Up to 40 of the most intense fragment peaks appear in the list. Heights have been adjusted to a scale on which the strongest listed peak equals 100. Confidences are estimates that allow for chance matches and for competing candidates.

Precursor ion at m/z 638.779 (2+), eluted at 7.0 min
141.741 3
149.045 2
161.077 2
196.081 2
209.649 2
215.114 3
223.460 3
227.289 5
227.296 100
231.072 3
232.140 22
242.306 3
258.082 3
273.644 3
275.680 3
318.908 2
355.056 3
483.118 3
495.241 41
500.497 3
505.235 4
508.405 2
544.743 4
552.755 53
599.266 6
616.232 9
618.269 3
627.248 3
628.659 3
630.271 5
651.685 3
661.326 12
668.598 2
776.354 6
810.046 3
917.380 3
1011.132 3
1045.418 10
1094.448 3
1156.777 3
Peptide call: GDDGRDGVGSEGR
Match confidence: very strong
Alternative assignments: none close
PTMs: none | Theoretical neutral mass: 1275.5440 Da | Backbone bonds with an ion: 6 of 12 | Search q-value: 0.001 | Protein match: Collagen alpha-3(VI) chain (COL6A3, P12111) | Protein positions: 2294-2306 | Protein's organism: Homo sapiens | Termini: one end was not made by the enzyme | Residues the ladder does not order: G1-D2, G4-R5, G7-V8, G9-E11, G12-R13
Ion assignments:
- y2-NH3+, 215.114
- y2+, 232.140
- y10++, 495.241
- y5+, 505.235
- y11++, 552.755
- b6+, 616.232
- precursor-NH3++, 630.271
- y7+, 661.326
- y8+, 776.354
- b11+, 1045.418

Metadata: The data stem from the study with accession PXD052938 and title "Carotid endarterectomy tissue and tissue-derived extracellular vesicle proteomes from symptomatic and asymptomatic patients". Origin (species): Homo sapiens. Enzymatic digestion was performed using trypsin. Instrument used: Orbitrap Exploris 480. Fragmentation used: HCD.